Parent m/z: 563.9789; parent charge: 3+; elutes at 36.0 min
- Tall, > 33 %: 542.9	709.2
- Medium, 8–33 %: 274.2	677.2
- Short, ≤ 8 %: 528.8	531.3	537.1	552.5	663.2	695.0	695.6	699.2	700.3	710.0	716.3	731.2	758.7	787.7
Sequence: VLSNRPIM(+15.99)FRGEVR [60%]
Peak annotations: 709.2 (b12²⁺) | 274.2 (y2)

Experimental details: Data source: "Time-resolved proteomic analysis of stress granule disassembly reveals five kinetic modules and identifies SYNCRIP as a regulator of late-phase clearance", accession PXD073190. Origin (species): Homo sapiens. The peptides result from digestion with trypsin. MS2 spectra: CID, acquired on LTQ Orbitrap. Low-resolution MS/MS; allow 0.5 m/z on fragment masses.